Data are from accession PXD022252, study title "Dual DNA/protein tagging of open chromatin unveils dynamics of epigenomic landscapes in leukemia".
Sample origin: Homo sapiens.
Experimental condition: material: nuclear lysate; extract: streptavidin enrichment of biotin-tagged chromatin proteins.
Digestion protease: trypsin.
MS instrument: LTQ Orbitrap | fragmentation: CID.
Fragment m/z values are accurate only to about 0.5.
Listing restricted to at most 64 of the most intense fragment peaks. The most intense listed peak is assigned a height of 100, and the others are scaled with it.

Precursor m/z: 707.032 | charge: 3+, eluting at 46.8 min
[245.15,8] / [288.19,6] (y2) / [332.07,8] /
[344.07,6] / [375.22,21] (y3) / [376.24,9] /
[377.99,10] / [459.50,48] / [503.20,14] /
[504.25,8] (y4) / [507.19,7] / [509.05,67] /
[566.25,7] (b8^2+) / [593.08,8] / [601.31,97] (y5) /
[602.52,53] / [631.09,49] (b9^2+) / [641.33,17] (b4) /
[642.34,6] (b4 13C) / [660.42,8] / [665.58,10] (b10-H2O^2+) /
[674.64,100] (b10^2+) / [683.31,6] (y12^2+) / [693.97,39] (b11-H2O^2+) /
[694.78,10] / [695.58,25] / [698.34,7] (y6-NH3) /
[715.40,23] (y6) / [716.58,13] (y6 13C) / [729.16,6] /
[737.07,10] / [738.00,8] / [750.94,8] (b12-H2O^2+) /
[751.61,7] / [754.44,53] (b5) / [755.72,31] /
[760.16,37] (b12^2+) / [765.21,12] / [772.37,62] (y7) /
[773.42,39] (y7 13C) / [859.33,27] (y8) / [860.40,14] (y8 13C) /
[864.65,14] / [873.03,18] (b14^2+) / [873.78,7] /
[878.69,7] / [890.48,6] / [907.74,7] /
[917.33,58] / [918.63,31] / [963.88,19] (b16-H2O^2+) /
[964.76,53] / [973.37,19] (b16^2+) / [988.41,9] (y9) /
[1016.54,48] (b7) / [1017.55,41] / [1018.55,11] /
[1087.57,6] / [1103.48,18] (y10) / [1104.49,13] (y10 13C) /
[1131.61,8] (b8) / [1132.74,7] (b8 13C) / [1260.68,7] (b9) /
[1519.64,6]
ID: (tmt)-PSNILYVDESGNPESIR
Match probability: 0.99
PTMs: a TMT 6/10/11-plex tag on the N-terminus | Monoisotopic mass: 2118.0796 Da | Protein match: Ribosomal protein S6 kinase alpha-3 (RPS6KA3, P51812) | Measured neutral mass: 2118.074 Da